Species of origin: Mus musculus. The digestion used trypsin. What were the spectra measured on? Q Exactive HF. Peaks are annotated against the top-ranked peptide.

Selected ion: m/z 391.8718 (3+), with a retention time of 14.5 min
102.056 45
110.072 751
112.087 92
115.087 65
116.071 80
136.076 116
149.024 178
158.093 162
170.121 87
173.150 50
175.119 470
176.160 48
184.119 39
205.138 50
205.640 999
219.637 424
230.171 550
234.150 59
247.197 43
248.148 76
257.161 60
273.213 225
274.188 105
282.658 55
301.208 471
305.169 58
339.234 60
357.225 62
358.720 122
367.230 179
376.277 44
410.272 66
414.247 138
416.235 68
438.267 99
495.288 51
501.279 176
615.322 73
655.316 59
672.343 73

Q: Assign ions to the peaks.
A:
* 175.119 = y1 +R
* 274.188 = y2 +V
* 301.208 = b1 +[TMT6plex]-A
* 438.267 = b2 +H
* 219.637 = b2(2+)
* 495.288 = b3 +G
* 248.148 = b3(2+)
* 305.169 = b4(2+) +N
* 158.093 = y1-NH3
* 257.161 = y2-NH3
* 357.225 = y3-CH4SO
* 414.247 = y4-CH4SO
* 501.279 = y5-CH4SO
* 615.322 = y6-CH4SO
* 672.343 = y7-CH4SO
* 273.213 = a1
* 410.272 = a2
* 110.072 = H immonium
* 112.087 = R-NH3 immonium
* 230.171 = tag ion

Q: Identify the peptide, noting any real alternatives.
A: [TMT6plex]-AHGNSGM[Oxidation]VR
Conf.: high, 99%
Runners-up: none close

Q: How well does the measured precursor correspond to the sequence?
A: The calculated m/z comes out at 391.8714, for an error of +1.1 ppm.

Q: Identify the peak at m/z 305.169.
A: Peak at m/z 305.169, assigned b4(2+): the first 4 residues (AHGN), charge 2+.

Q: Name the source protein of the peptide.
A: Large ribosomal subunit protein eL33 (Rpl35a, O55142), residues 77 to 85.

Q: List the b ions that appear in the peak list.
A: b1, b2, b3 and b4.